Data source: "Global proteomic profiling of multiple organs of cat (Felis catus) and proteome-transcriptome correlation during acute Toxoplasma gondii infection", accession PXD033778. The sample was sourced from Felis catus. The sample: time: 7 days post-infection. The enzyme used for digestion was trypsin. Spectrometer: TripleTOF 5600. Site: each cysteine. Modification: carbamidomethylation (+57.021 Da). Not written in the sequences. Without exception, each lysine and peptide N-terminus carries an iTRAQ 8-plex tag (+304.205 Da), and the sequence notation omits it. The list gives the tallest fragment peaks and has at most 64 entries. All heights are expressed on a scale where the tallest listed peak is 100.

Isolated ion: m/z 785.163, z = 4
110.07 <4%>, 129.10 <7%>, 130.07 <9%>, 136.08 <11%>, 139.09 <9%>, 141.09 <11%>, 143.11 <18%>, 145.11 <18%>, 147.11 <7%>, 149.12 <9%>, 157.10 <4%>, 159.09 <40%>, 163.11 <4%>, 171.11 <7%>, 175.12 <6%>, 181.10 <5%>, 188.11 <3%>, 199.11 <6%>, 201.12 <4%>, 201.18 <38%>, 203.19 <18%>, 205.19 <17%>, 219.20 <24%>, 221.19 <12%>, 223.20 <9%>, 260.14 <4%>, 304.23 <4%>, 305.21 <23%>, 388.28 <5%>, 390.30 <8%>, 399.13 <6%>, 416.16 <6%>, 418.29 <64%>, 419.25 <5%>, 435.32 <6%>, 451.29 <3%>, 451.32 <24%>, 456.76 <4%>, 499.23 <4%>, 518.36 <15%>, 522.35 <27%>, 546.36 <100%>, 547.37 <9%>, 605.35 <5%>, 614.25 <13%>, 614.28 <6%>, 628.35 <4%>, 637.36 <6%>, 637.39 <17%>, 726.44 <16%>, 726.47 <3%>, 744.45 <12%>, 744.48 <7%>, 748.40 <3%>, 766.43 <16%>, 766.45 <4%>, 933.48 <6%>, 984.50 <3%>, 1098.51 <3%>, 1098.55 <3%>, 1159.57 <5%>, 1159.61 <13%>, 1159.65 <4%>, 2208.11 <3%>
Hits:
  LQPTWNDLGDKYNSMEDAK 99%
Modified residues: only the fixed ones; Molecular formula: C117[13C]21H217N34[15N]3O43S; Explained intensity: 56%; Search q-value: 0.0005; Protein match: protein disulfide-isomerase (TXNDC5, A0ABI7XHH0); Protein positions: 98-116; Measured neutral mass: 3136.623 Da
Interpreted peaks:
  451.32 y1 +K
  522.35 y2 +A
  637.39 y3 +D
  766.43 y4 +E
  984.50 y6 +SM
  1098.55 y7 +N
  933.48 y11(2+)
  2208.11 y14 +NDL
  418.29 b1 +L
  546.36 b2 +Q
  744.45 b4 +PT
  1159.61 b7 +WND
  726.44 b4-18
  390.30 a1
  518.36 a2
  171.11 internal LG
  181.10 internal PT-18
  199.11 internal PT
  416.16 internal WND
  499.23 internal PTWN
  605.35 internal GDK
  136.08 immonium Y
  159.09 immonium W
  305.21 tag ion